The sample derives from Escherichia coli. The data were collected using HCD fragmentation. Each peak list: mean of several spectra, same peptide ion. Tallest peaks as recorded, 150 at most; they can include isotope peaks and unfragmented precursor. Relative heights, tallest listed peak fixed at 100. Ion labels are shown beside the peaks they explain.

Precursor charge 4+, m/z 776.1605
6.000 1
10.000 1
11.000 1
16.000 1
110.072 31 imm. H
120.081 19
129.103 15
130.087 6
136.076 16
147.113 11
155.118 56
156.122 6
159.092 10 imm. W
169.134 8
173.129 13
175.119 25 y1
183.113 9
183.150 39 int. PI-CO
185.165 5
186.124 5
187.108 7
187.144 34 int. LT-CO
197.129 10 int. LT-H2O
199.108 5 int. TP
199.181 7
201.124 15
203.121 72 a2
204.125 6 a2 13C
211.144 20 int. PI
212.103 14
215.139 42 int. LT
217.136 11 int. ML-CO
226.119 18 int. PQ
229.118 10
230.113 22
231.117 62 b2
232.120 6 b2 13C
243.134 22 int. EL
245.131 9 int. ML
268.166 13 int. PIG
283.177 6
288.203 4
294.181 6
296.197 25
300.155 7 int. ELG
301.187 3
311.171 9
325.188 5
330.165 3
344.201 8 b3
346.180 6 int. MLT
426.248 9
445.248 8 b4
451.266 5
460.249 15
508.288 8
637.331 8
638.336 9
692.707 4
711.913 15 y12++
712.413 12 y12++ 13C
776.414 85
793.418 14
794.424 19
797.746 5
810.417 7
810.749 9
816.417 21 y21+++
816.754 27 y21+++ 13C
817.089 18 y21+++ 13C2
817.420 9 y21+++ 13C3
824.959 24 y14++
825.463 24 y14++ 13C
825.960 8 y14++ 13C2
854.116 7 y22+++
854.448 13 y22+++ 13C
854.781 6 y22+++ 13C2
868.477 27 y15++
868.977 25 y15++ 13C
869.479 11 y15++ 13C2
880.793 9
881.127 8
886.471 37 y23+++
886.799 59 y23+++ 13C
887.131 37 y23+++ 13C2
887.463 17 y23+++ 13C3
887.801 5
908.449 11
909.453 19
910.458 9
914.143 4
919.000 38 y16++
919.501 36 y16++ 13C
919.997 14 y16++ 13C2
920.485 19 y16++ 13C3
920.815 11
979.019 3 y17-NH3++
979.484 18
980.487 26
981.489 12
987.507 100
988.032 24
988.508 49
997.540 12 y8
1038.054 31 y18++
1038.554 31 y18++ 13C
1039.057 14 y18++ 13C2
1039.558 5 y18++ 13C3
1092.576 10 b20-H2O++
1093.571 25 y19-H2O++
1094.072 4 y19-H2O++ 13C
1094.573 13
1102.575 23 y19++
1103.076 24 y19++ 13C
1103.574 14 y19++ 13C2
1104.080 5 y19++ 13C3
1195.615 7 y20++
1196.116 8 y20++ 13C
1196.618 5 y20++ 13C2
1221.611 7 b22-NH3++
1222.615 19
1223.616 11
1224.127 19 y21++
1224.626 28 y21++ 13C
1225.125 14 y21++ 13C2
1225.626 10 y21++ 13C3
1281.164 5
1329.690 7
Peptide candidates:
- VMLTPIGWETHTSPELGVRPQELINQR - 0.99
PTMs: none | Order taken from the database: V1-M2, T10-H11, P14-E15, L16-R19, P20-Q26